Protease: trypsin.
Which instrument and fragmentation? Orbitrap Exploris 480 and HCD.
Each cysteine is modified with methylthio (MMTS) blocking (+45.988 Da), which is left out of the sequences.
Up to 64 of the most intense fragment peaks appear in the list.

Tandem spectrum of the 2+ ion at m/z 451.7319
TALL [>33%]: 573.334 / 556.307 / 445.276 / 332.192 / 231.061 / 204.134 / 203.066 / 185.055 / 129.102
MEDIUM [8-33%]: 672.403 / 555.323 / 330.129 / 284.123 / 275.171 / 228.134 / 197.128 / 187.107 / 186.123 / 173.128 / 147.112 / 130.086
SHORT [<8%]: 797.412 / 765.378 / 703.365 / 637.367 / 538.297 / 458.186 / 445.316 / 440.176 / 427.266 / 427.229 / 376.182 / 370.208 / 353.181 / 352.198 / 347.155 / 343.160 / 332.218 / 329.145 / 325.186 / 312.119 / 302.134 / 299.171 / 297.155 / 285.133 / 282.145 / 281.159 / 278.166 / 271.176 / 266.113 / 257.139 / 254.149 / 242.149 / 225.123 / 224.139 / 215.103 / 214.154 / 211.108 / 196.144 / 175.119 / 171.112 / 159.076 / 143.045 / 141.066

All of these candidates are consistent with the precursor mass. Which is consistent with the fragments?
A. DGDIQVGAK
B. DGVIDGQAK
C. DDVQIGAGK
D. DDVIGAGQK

C - DDVQIGAGK. b and y ions with a match: 2 for A, 1 for B, 10 for C and 7 for D.

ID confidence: 99%
Fragment assignments: y1-H2O 129.102, y1-NH3 130.086, y1 147.112, internal-IG 171.112, y2-H2O 186.123, y2-NH3 187.107, a2 203.066, y2 204.134, internal-QI-CO 214.154, internal-DV 215.103, internal-VQ 228.134, b2 231.061, internal-QI 242.149, y3 275.171, internal-QIG 299.171, a3 302.134, b3-H2O 312.119, b3 330.129, y4 332.192, internal-DVQ 343.160, internal-QIGA 370.208, b4-H2O 440.176, y5 445.276, b4 458.186, y6-NH3 556.307, y6 573.334, y7 672.403